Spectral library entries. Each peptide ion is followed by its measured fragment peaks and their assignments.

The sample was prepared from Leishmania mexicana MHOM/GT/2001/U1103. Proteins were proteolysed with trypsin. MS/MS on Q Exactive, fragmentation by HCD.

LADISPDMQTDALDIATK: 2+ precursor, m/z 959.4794
183.112   5 <internal IS-H2O>
185.092   5 <internal SP>
185.128   24 <b2>
187.071   5 <internal AD>
201.123   47 <internal IS>
213.087   23 <internal PD>
228.170   4
229.118   13 <internal DI>
230.149   4 <y2-H2O>
248.160   13 <y2>
254.151   4
272.163   7 <a3>
298.141   9 <internal DIS-H2O>
300.119   13 <internal SPD>
300.155   100 <b3>
316.151   16 <internal DIS>
319.198   15 <y3>
342.166   9
342.202   4 <internal LDI>
344.127   7 <internal PDM>
361.152   6 <internal MQT>
369.178   13
385.244   14 <a4>
387.187   20 <internal ADIS>
399.151   5
413.239   4 <b4>
432.280   16 <y4>
472.185   17 <internal PDMQ>
500.272   7 <b5>
516.228   7
547.310   14 <y5>
555.224   4
559.218   6
573.230   5 <internal PDMQT>
644.285   5
660.393   10 <y6>
670.246   4
688.260   12 <internal PDMQTD>
709.844   4 <y13^2+>
731.305   3
731.429   16 <y7>
741.290   5
759.288   8
775.310   6
844.387   5
846.463   8 <y8>
862.409   14
872.375   6
929.490   4 <y9-H2O>
947.502   21 <y9>
970.382   4
987.409   19
991.459   2
1058.533   6 <y10-NH3>
1074.447   8
1075.577   8
1100.497   2
1104.527   4
1206.599   12 <y11>
1219.565   5
1321.638   10 <y12>
1418.682   32 <y13>
1505.712   17 <y14>
1506.750   8
Certainty: high, 99%

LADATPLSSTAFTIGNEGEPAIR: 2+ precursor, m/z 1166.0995
183.149   23 <internal PL-CO>
185.129   12 <b2>
187.072   10 <internal AD>
187.144   6 <internal TI-CO>
197.129   5 <internal TI-H2O>
211.144   21 <internal PL>
213.160   7
215.139   6 <internal TI>
242.114   6
258.108   10 <internal ADA>
268.164   5
270.108   21 <internal DAT-H2O>
280.165   8 <internal PLS-H2O>
282.180   5 <internal PAI>
288.119   15 <internal DAT>
288.204   5 <y2>
298.175   21 <internal PLS>
300.155   34 <b3>
329.146   5
341.146   17
343.198   5 <a4>
356.182   7
359.157   10 <internal ADAT>
367.199   7
371.192   9 <b4>
383.192   14
385.209   6 <internal PLSS>
401.203   5
426.235   5
427.220   6
439.266   18 <y4-NH3>
444.249   6 <a5>
450.237   6
454.230   12 <b5-H2O>
456.293   84 <y4>
468.247   10
472.242   10 <b5>
539.284   7
551.282   6 <b6-H2O>
557.296   6 <internal PLSSTA>
585.338   5 <y5>
642.357   32 <y6>
771.399   9 <y7>
787.399   7
868.412   5 <y8-NH3>
885.440   13 <y8>
942.463   65 <y9>
989.479   7
1055.550   27 <y10>
1156.599   45 <y11>
1303.666   42 <y12>
1374.703   28 <y13>
1475.748   25 <y14>
1487.697   7
1562.781   28 <y15>
1632.809   5
1649.817   39 <y16>
1762.906   8 <y17>
1816.938   5
1841.930   6 <y18-H2O>
1842.966   9
1843.937   6
1859.955   75 <y18>
1860.955   100 <y18 isotope>
Certainty: high, 99%